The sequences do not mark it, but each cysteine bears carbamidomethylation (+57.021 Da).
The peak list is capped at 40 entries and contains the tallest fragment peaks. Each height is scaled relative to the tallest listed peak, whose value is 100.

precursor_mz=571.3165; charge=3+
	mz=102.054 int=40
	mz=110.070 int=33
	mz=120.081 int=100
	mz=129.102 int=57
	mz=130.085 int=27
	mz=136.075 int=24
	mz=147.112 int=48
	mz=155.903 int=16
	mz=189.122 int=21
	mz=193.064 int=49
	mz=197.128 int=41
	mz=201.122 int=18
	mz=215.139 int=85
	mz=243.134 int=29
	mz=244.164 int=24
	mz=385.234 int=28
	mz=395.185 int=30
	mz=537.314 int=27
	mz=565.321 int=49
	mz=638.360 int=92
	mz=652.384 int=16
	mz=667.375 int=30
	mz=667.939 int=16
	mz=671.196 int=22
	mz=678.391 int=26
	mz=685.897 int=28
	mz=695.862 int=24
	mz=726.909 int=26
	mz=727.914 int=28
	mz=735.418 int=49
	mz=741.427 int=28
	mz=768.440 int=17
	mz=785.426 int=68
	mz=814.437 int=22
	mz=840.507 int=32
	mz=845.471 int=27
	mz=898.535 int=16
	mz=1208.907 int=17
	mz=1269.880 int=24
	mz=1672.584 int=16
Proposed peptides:
#1 ELNSKLELFTSRFK (confidence 99%)
Molecular formula: C78H126N20O23
Calculated monoisotopic mass: 1710.9305 Da
Precursor mass error: -1.6 ppm
Protein match: Cohesin subunit SA-2 (STAG2, Q8N3U4)
Position in protein: 359-372
Organism: Homo sapiens
Identified fragments:
mz,ion
120.081,immonium F
638.360,y5
215.139,a2
785.426,y6
129.102,y1-H2O
735.418,y12²⁺
565.321,parent-H2O³⁺
147.112,y1
102.054,a1
667.375,b6-H2O
243.134,b2
537.314,y4
130.085,y1-NH3
678.391,y11²⁺
726.909,y12-NH3²⁺
814.437,b7

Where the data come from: Source species: Homo sapiens. Proteins were subjected to digestion with trypsin. Frag. method: HCD.